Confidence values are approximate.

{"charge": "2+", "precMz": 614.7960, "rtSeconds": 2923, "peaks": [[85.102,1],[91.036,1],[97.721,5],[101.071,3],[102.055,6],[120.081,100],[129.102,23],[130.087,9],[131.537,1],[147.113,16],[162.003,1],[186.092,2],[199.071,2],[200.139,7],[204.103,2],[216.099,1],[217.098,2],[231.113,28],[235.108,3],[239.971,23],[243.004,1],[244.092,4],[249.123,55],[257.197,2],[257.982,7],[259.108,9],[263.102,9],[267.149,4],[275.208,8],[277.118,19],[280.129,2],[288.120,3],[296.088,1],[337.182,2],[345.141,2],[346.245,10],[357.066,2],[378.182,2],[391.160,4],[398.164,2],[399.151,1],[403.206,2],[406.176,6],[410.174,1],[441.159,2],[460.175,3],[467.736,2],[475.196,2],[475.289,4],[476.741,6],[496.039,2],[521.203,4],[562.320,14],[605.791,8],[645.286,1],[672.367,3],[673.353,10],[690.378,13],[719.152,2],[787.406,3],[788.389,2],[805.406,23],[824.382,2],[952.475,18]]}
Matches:
* EFFDQSEAKK, secure, 99%
Mods: none | Monoisotopic mass: 1227.5772 Da | Explained intensity: 78% | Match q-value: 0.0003 | From protein: Uncharacterized protein (CHLRE_01g011000v5, A8HP90) | Residues: 167-176 | Species: Chlamydomonas reinhardtii | Observed mass: 1227.577 Da | Residues whose order the peaks leave open: E1-F2
Peak annotations: 101.071 immonium Q | 102.055 a1 | 120.081 immonium F | 129.102 y1-H2O | 130.087 y1-NH3 | 147.113 y1 | 200.139 internal-AK | 216.099 internal-QS | 235.108 internal-FD-CO | 244.092 internal-DQ | 249.123 a2 | 257.197 y2-H2O | 259.108 b2-H2O | 263.102 internal-FD | 275.208 y2 | 277.118 b2 | 288.120 internal-SEA | 337.182 y6-NH3^2+ | 345.141 internal-QSE | 346.245 y3 | 391.160 internal-FDQ | 403.206 y7^2+ | 406.176 b3-H2O | 410.174 internal-FFD | 467.736 y8-H2O^2+ | 475.289 y4 | 476.741 y8^2+ | 521.203 b4-H2O | 562.320 y5 | 605.791 prec-H2O^2+ | 672.367 y6-H2O | 673.353 y6-NH3 | 690.378 y6 | 805.406 y7 | 952.475 y8

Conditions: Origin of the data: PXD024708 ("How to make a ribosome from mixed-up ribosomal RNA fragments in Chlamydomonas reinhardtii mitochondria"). Sample origin: Chlamydomonas reinhardtii. For digestion, trypsin was used. The data come from Q Exactive.